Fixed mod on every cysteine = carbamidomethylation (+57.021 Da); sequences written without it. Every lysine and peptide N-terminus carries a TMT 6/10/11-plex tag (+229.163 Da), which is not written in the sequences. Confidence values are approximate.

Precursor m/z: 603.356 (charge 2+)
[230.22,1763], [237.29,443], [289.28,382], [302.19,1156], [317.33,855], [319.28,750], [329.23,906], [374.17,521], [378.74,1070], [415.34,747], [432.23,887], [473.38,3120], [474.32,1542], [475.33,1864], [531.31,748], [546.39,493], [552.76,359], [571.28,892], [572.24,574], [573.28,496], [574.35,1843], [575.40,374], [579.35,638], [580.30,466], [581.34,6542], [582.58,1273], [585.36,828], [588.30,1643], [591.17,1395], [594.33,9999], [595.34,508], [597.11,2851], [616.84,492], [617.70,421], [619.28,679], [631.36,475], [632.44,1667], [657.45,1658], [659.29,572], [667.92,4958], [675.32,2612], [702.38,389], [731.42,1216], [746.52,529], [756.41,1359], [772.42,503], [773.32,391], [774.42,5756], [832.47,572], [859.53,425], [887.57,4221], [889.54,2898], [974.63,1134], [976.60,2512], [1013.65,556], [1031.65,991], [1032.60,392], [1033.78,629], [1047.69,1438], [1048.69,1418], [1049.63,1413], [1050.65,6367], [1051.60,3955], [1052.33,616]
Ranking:
1. SGTVTVISGR (very high, 99%)
Chemical formula: C48[13C]4H93N14[15N]O17
Theoretical neutral mass: 1204.6978 Da
Bond coverage: 9 of 9
Protein: Pre-mRNA-processing factor 17 (PAPYR_11508, A0ABQ8U971)
Protein positions: 308-317
Species: Paratrimastix pyriformis
Residues the ladder does not order: none
Annotation:
[230.22,1763] (n/a), [237.29,443] (n/a), [289.28,382] (a1), [302.19,1156] (y3-NH3), [317.33,855] (b1), [319.28,750] (y3), [329.23,906] (n/a), [374.17,521] (b2), [378.74,1070] (n/a), [415.34,747] (y4-NH3), [432.23,887] (y4), [473.38,3120] (n/a), [474.32,1542] (n/a), [475.33,1864] (b3), [531.31,748] (y5), [546.39,493] (a4), [552.76,359] (n/a), [571.28,892] (n/a), [572.24,574] (n/a), [573.28,496] (n/a), [574.35,1843] (b4), [575.40,374] (b4 isotope), [579.35,638] (n/a), [580.30,466] (n/a), [581.34,6542] (n/a), [582.58,1273] (n/a), [585.36,828] (n/a), [588.30,1643] (n/a), [591.17,1395] (n/a), [594.33,9999] (prec-H2O^2), [595.34,508] (n/a), [597.11,2851] (n/a), [616.84,492] (n/a), [617.70,421] (n/a), [619.28,679] (n/a), [631.36,475] (n/a), [632.44,1667] (y6), [657.45,1658] (b5-H2O), [659.29,572] (n/a), [667.92,4958] (n/a), [675.32,2612] (b5), [702.38,389] (n/a), [731.42,1216] (y7), [746.52,529] (a6), [756.41,1359] (b6-H2O), [772.42,503] (n/a), [773.32,391] (n/a), [774.42,5756] (b6), [832.47,572] (y8), [859.53,425] (a7), [887.57,4221] (b7), [889.54,2898] (y9), [974.63,1134] (b8), [976.60,2512] (n/a), [1013.65,556] (b9-H2O), [1031.65,991] (b9), [1032.60,392] (b9 isotope), [1033.78,629] (n/a), [1047.69,1438] (n/a), [1048.69,1418] (n/a), [1049.63,1413] (n/a), [1050.65,6367] (n/a), [1051.60,3955] (n/a), [1052.33,616] (n/a)

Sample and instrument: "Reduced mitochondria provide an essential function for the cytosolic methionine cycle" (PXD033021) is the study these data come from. The sample was taken from Paratrimastix pyriformis. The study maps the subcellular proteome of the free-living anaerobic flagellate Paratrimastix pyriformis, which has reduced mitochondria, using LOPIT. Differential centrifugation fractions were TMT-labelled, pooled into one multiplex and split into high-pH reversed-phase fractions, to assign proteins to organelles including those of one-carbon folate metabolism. Peptides were produced with trypsin as the protease. Note that the data were acquired on Orbitrap Fusion with CID fragmentation. Fragment masses are of low resolution, good to about 0.5 m/z.